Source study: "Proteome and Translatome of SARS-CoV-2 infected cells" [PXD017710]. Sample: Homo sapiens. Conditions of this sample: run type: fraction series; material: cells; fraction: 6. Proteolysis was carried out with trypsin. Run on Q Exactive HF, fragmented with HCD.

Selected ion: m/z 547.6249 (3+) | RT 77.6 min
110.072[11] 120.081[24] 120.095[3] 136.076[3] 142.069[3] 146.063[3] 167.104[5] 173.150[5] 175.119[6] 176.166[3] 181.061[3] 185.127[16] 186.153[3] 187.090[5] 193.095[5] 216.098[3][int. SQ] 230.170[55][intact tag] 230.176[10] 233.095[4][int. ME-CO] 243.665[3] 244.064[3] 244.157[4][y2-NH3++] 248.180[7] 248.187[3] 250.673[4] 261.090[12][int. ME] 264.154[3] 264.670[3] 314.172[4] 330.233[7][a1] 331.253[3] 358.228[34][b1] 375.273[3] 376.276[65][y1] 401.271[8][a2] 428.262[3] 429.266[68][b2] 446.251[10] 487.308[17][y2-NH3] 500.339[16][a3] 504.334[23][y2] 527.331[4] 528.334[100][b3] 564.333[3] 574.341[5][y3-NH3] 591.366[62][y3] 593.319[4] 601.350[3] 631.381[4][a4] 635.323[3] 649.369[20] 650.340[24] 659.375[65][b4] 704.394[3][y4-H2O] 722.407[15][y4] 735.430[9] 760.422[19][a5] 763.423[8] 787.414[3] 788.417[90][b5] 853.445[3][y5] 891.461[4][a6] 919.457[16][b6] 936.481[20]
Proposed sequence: [+229.1629]-QAVMEMMSQK[+229.1629]
Posterior probability: 0.99
Also possible: none found
Formula: C63[13C]8H123N15[15N]2O20S3; Calculated mass: 1639.8502 Da; Mass error: +1.7 ppm; Intensity explained: 73%; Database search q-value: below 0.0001; Observed mass: 1639.853 Da